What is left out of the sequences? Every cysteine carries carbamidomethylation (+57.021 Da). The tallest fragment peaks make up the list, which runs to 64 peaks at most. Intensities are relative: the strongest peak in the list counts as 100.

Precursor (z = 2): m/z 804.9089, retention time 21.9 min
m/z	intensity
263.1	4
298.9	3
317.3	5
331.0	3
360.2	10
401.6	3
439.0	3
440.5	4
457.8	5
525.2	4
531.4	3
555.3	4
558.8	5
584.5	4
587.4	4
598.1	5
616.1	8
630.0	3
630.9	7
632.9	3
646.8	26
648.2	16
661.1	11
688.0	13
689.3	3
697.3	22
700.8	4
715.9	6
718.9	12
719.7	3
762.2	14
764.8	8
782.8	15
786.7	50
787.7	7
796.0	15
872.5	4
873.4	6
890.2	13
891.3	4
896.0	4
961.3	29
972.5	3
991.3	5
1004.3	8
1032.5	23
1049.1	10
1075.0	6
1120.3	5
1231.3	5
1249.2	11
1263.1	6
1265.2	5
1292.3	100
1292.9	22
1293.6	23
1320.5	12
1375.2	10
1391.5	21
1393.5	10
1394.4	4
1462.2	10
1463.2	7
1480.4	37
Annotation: y4 at 360.2, y8 at 762.2, y9 at 890.2, y10 at 961.3, y11 at 1032.5, y12^2 at 598.1, y13 at 1292.3, y13^2 at 646.8, y14 at 1393.5, y14^2 at 697.3, y15 at 1480.4, b6 at 648.2, b7 at 718.9, b10 at 1049.1, b11 at 1120.3, b12 at 1249.2, b13 at 1320.5, b14 at 1391.5, b3-H2O at 298.9, b12-H2O at 1231.3, precursor-H2O^2 at 796.0, y9 iso1 at 891.3, y14 iso1 at 1394.4
Best match: KSTPYAAQMAAEAAAK
Conf.: 99%
Calculated mass: 1607.7977 Da; Error: +3.4 ppm; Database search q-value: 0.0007; Protein: Small ribosomal subunit protein uS11 (rpsK, A0A2T5IP70); Residues: 56-71; Order not fixed by the main ion series: M9-A10, A15-K16

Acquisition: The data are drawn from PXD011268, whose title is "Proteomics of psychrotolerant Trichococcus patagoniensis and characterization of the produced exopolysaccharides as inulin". Sample species: Trichococcus patagoniensis. Recorded for this sample: strain: DSM 18806T; material: cells; treatment: growth at 30 °C; extract: French press lysate, in-gel tryptic digest; fraction: gel slice d. The protease used was trypsin. Precursors were fragmented using CID; instrument: LTQ Orbitrap. Low-resolution MS/MS; allow 0.5 m/z on fragment masses.